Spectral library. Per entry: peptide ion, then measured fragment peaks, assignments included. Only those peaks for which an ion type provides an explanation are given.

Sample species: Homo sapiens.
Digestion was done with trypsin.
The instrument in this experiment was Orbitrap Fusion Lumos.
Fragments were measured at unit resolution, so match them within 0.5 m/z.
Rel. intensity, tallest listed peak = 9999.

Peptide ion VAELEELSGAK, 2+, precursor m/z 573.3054
171.11; 1786 (b2)
275.19; 3029 (y3)
300.26; 3383 (b3)
362.23; 4528 (y4)
363.21; 1352 (y4 M+1)
413.18; 3530 (b4)
475.29; 3318 (y5)
488.32; 1051 (y9++)
542.33; 2334 (b5)
543.35; 996 (b5 M+1)
604.35; 4990 (y6)
605.39; 1528 (y6 M+1)
671.32; 1120 (b6)
733.39; 9999 (y7)
734.44; 3286 (y7 M+1)
784.52; 3357 (b7)
785.54; 2199 (b7 M+1)
846.51; 7817 (y8)
847.52; 2484 (y8 M+1)
853.52; 1355 (b8-H2O)
871.49; 1579 (b8)
975.54; 8368 (y9)
976.64; 3686 (y9 M+1)
999.66; 1976 (b10)
1046.52; 1637 (y10)
Estimated probability: 0.99

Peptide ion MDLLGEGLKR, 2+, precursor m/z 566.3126
175.10; 583 (y1)
219.13; 373 (a2)
229.16; 381 (b2-H2O)
247.16; 2367 (b2)
303.18; 408 (y2)
342.16; 556 (b3-H2O)
360.17; 4753 (b3)
361.18; 1119 (b3 M+1)
399.27; 565 (y3-NH3)
443.40; 2051 (y8++)
445.24; 844 (a4)
473.35; 2854 (y4 or b4)
557.39; 964 (p-H2O++)
602.41; 1276 (y5)
641.34; 864 (b6-H2O)
659.44; 9999 (y6)
660.39; 2981 (y6 M+1)
772.52; 3247 (y7)
773.57; 1113 (y7 M+1)
885.59; 741 (y8)
886.67; 496 (y8 M+1)
Estimated probability: 0.99

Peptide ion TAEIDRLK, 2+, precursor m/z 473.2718
145.14; 4167 (a2)
173.13; 7726 (b2)
274.24; 4015 (a3)
302.14; 4567 (b3)
387.27; 3134 (y6++ or a4)
415.15; 2085 (b4)
416.29; 9032 (y3)
417.34; 2457 (y3 M+1)
422.84; 1418 (y7++)
530.30; 1866 (b5)
531.38; 6197 (y4)
532.30; 1818 (y4 M+1)
644.41; 9532 (y5)
645.55; 2806 (y5 M+1)
686.40; 1240 (b6)
755.48; 2096 (y6-H2O)
773.46; 9999 (y6)
774.49; 3582 (y6 M+1)
799.49; 2632 (b7)
Estimated probability: 0.99

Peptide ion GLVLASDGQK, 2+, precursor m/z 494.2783
171.09; 1632 (b2)
270.21; 6498 (b3)
332.26; 829 (y3)
355.26; 1609 (a4)
383.25; 5390 (b4)
384.31; 1045 (b4 M+1)
409.44; 1322 (y8++)
426.30; 1305 (a5)
436.38; 494 (b5-H2O)
447.28; 2099 (y4)
448.14; 597 (y4 M+1)
454.30; 5497 (b5)
455.18; 625 (b5 M+1)
534.29; 5922 (y5)
535.33; 1297 (y5 M+1)
541.32; 714 (b6)
588.32; 640 (y6-NH3)
605.28; 9999 (y6)
606.37; 2049 (y6 M+1)
656.37; 628 (b7)
718.42; 6908 (y7)
719.42; 2968 (y7 M+1)
817.50; 1701 (y8)
818.50; 820 (y8 M+1)
841.43; 1339 (b9)
842.50; 768 (b9 M+1)
Estimated probability: 0.99